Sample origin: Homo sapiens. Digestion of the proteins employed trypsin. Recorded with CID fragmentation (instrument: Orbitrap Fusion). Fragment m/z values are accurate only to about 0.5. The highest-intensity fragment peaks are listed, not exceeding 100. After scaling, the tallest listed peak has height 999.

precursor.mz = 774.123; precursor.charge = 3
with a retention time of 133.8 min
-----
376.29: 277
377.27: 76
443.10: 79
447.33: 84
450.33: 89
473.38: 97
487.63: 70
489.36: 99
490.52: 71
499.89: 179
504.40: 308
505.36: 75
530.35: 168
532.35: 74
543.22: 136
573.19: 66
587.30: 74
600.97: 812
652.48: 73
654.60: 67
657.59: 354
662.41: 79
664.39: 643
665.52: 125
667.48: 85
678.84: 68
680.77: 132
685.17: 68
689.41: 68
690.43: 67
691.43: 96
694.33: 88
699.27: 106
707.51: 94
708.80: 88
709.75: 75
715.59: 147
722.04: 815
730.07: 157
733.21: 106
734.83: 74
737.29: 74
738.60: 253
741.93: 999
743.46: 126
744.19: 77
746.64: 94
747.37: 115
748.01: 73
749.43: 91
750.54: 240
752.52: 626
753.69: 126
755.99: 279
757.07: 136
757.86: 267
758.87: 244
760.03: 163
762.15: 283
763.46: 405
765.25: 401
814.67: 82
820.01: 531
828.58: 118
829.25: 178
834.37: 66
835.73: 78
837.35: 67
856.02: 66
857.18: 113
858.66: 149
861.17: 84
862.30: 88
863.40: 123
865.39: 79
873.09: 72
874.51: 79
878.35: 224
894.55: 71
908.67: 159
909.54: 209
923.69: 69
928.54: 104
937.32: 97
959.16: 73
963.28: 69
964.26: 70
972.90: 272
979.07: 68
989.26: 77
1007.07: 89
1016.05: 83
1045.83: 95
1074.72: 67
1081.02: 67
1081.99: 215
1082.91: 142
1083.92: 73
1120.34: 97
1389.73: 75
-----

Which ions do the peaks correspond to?
376.29 y1, 377.27 y1 13C, 447.33 y2, 450.33 b4^2+, 499.89 b5^2+, 504.40 y3 or y7^2+, 587.30 b1, 600.97 b7^2+, 657.59 b8^2+, 664.39 y4, 665.52 y4 13C, 715.59 b2, 722.04 b9^2+, 763.46 b10-H2O^2+, 820.01 b11-H2O^2+, 829.25 b11^2+, 878.35 y6, 928.54 b13-H2O^2+

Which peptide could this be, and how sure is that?
* (tmt)-K(tmt)QALVSDLETIC(cam)GAK(tmt) 95%

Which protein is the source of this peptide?
Tripartite motif-containing protein 3 (TRIM3, O75382), residues 216 to 230.

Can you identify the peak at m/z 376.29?
m/z 376.29 is identified as y1, representing the last residue (K), charge 1+.

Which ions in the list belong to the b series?
b1, b2, b4, b5, b7, b8, b9 and b11.